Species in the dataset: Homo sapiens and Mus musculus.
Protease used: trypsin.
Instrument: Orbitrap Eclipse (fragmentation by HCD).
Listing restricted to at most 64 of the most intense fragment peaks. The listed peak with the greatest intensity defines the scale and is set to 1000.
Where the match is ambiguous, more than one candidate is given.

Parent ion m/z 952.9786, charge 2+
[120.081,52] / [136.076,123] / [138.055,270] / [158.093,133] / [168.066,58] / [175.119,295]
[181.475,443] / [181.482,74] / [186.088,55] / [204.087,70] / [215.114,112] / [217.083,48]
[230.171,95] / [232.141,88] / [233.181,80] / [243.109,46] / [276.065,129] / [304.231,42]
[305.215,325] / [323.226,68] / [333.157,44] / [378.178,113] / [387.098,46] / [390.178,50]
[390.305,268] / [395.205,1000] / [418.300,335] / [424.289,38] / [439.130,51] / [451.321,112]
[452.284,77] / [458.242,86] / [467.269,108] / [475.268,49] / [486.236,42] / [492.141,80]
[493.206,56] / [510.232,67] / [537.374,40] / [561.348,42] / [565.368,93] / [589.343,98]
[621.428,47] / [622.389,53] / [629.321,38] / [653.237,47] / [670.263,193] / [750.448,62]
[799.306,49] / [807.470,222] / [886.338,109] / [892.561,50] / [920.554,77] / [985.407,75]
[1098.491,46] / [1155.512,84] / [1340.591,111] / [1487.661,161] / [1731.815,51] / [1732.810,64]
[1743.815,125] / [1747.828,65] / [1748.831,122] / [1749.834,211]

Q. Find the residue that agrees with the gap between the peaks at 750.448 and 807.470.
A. Gap: 57.022 | Match: glycine (G) | Residue mass: 57.021

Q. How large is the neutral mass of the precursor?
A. 1903.943 Da [(m/z − 1.00728) × 2].

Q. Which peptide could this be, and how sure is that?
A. [TMTpro]-LFGQGLVSEC[Carbamidomethyl]DYGR [99%]

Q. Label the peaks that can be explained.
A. 175.119 [y1+]; 232.141 [y2+]; 395.205 [y3+]; 510.232 [y4+]; 670.263 [y5+]; 799.306 [y6+]; 886.338 [y7+]; 985.407 [y8+]; 493.206 [y8++]; 1098.491 [y9+]; 1155.512 [y10+]; 1340.591 [y12+]; 1487.661 [y13+]; 418.300 [b1+]; 565.368 [b2+]; 622.389 [b3+]; 750.448 [b4+]; 807.470 [b5+]; 920.554 [b6+]; 158.093 [y1-NH3+]; 215.114 [y2-NH3+]; 378.178 [y3-NH3+]; 653.237 [y5-NH3+]; 390.305 [a1+]; 537.374 [a2+]; 892.561 [a6+]; 186.088 [internal GQ]; 217.083 [internal SE]; 243.109 [internal GQG]; 276.065 [internal C[Carbamidomethyl]D]; 333.157 [internal FGQ]; 390.178 [internal FGQG]; 439.130 [internal C[Carbamidomethyl]DY]; 492.141 [internal SEC[Carbamidomethyl]D]; 120.081 [immonium F]; 136.076 [immonium Y]; 305.215 [intact tag]

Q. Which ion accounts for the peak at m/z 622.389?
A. It is b3+ at m/z 622.389: the first 3 residues (LFG), charge 1+.

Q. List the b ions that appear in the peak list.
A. b1, b2, b3, b4, b5 and b6.